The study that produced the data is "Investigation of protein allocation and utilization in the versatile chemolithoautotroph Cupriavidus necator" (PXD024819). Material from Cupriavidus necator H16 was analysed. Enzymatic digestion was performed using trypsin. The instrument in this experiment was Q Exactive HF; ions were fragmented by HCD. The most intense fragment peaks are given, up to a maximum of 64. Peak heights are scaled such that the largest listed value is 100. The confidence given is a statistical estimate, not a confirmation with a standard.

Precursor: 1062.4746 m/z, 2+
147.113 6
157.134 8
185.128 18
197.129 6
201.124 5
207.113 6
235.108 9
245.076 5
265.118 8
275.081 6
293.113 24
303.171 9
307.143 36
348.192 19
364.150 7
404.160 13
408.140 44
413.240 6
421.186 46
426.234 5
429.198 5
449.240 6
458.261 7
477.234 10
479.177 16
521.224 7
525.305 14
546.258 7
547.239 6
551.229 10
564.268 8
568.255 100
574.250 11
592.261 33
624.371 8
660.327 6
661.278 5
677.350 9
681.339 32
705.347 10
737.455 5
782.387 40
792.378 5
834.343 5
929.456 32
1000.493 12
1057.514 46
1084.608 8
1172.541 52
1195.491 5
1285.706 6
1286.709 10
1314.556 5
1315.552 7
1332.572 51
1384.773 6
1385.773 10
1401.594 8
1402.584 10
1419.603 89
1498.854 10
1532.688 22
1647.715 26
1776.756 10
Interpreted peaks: 147.113 y1+, 157.134 a2+, 185.128 b2+, 201.124 int(LS), 207.113 int(AY-CO), 235.108 int(AY), 245.076 int(ED), 265.118 int(YE-CO), 275.081 int(NC(cam)), 293.113 int(YE), 307.143 y2+, 348.192 b3+, 364.150 int(AYE), 404.160 y3-NH3+, 408.140 int(YED), 421.186 y3+, 449.240 a4+, 477.234 b4+, 479.177 int(AYED), 521.224 int(YEDL), 551.229 y4-NH3+, 564.268 a5+, 568.255 y4+, 574.250 b5-H2O+, 592.261 b5+, 677.350 a6+, 681.339 y5+, 705.347 b6+, 782.387 y6+, 792.378 b7+, 929.456 y7+, 1000.493 y8+, 1057.514 y9+, 1172.541 y10+, 1195.491 b11+, 1314.556 y11-H2O+, 1315.552 y11-NH3+, 1332.572 y11+, 1401.594 y12-H2O+, 1402.584 y12-NH3+, 1419.603 y12+, 1532.688 y13+, 1647.715 y14+, 1776.756 y15+
Interpretation: LAYEDLSC(cam)N(deam)GAFTIFNC(cam)K (firm, 99%)
Modifications: carbamidomethylation on C8, deamidation on N9 and carbamidomethylation on C17; Theoretical neutral mass: 2122.9340 Da; Share of listed intensity explained: 87%; From protein: NAD-reducing hydrogenase HoxS subunit alpha (hoxF, P22317); Position in protein: 463-480; Measured neutral mass: 2122.935 Da; Order not shown by the fragments: L1-A2